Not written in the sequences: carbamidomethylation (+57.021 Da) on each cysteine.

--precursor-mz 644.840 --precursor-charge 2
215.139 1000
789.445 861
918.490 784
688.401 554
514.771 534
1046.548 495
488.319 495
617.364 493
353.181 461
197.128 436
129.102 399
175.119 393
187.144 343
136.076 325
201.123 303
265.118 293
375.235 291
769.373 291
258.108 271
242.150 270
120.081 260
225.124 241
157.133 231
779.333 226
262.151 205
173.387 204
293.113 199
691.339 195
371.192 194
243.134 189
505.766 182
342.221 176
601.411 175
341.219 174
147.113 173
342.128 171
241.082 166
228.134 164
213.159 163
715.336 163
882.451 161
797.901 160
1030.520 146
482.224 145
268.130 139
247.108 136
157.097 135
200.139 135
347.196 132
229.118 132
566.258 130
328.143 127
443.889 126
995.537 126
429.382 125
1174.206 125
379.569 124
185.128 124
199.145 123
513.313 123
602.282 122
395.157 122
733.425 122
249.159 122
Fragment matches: 175.119 is y1 +R, 262.151 is y2 +S, 375.235 is y3 +L, 488.319 is y4 +I, 617.364 is y5 +E, 688.401 is y6 +A, 789.445 is y7 +T, 918.490 is y8 +E, 1046.548 is y9 +Q, 243.134 is b2 +EI, 371.192 is b3 +Q, 514.771 is y9-H2O²⁺, 225.124 is b2-H2O, 353.181 is b3-H2O, 482.224 is b4-H2O, 215.139 is a2, 201.123 is int(LS), 242.150 is int(IQ), 258.108 is int(QE)
What it could be:
1. EIQETAEILSR | confident
Formula: C54H93N15O21; Cleavages seen: 9 of 10; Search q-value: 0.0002

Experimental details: Sample details: organism: human gut microbiota; material: fecal microbes (stool). Cleavage enzyme: trypsin. For these measurements the instrument was Orbitrap Fusion and fragmentation was done by HCD.